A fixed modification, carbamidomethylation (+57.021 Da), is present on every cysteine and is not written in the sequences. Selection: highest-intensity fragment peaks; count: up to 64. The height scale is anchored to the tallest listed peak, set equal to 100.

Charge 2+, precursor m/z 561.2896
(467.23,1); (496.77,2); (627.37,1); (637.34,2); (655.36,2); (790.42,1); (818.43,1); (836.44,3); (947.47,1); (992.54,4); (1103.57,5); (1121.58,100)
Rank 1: ERAQAVYER
Confidence in the match: 90%
Mass error: +1.9 ppm; Intensity explained: 95%; Bond coverage: 6 of 8; Precursor neutral mass: 1120.565 Da
Fragment assignments:
637.34: y5
836.44: y7
992.54: y8
496.77: y8^2+
655.36: b6
818.43: b7
947.47: b8
467.23: b4-18
627.37: a6
1121.58: p

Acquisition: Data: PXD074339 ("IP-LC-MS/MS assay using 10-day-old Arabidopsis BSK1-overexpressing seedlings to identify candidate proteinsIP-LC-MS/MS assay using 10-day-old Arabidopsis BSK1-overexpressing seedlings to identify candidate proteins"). The sample derives from Arabidopsis thaliana. Sample conditions: material: seedlings; time: 10 days; extract: anti-GFP immunoprecipitation. Proteolytic enzyme: trypsin. Spectra were recorded on timsTOF Pro using CID fragmentation.